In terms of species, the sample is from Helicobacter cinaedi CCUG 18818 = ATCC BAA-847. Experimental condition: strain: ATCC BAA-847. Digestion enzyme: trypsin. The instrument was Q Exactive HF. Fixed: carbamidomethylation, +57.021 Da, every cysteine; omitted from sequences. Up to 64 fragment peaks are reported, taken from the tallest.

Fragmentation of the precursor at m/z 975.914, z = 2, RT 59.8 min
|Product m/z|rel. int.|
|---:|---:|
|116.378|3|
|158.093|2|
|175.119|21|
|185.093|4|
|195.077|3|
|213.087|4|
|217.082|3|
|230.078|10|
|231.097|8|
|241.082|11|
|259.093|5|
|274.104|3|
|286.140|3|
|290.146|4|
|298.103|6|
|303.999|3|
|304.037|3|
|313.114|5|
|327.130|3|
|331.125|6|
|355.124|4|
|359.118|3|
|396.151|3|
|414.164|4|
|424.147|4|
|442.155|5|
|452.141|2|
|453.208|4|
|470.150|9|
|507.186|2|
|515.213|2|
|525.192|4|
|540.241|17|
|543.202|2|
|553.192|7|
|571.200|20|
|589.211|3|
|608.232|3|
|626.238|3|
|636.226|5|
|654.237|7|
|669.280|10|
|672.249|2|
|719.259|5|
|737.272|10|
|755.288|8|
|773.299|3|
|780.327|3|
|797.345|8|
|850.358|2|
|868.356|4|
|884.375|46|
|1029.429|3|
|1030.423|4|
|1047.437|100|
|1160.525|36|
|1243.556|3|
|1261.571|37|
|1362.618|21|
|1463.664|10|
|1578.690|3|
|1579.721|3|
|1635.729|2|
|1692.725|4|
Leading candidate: EEGGDTTTIYSQESYDR [99%]
Mods: none
Formula: C80H119N21O36
Theoretical neutral mass: 1949.8127 Da
Backbone bonds with an ion: 14 of 16
What each peak is: 1047.437 [y8]; 884.375 [y7]; 1261.571 [y10]; 1160.525 [y9]; 175.119 [y1]; 1362.618 [y11]; 571.200 [b6-H2O]; 540.241 [y4]; 241.082 [b2-H2O]; 230.078 [internal-GGD]; 669.280 [y5]; 1463.664 [y12]; 470.150 [b5-H2O]; 231.097 [a2]; 797.345 [y6]; 298.103 [b3-H2O]; 331.125 [internal-GGDT]; 259.093 [b2]; 1692.725 [y15]; 355.124 [b4-H2O]; 290.146 [y2]; 453.208 [y3]; 274.104 [internal-GDT]; 217.082 [internal-DT]; 1029.429 [y8-H2O]; 359.118 [internal-EGGD]; 1578.690 [y13]; 589.211 [b6]; 1243.556 [y10-H2O]; 773.299 [b8-H2O]; 672.249 [b7-H2O]; 515.213 [y8-H2O++]; 158.093 [y1-NH3]